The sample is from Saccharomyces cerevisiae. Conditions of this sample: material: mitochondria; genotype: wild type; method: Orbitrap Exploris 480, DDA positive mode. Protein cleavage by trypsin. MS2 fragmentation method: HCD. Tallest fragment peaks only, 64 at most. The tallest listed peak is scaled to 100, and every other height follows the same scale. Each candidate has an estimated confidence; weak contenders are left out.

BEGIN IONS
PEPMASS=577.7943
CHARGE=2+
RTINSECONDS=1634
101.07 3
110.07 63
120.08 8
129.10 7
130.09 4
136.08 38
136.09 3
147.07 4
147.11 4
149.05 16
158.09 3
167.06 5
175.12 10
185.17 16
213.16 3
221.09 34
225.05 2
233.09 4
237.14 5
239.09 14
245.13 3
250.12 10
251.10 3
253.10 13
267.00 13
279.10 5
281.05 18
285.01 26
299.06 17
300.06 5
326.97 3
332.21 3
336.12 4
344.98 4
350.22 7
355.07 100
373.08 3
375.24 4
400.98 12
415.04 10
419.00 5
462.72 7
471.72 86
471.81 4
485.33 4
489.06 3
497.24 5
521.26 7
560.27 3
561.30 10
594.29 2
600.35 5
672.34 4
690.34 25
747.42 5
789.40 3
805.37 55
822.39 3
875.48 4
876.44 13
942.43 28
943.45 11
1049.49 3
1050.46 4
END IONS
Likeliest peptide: LVHDEGEISR
Estimated confidence: high
PTMs: none
Monoisotopic mass: 1153.5728 Da
Cleavages seen: 7 of 9
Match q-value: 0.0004
Protein match: Small ribosomal subunit protein uS17m (MRPS17, Q03246)
Residues: 44-53
Taxon: Saccharomyces cerevisiae
Residues whose order the peaks leave open: G6-E7, I8-S9
Peak assignments: 175.12 y1; 375.24 y3; 561.30 y5; 690.34 y6; 805.37 y7; 942.43 y8; 471.72 y8^2+; 521.26 y9^2+; 213.16 b2; 350.22 b3; 594.29 b5; 158.09 y1-NH3; 245.13 y2-NH3; 672.34 y6-H2O; 462.72 y8-H2O^2+; 332.21 b3-H2O; 185.17 a2; 237.14 internal VH; 253.10 internal HD; 110.07 imm. H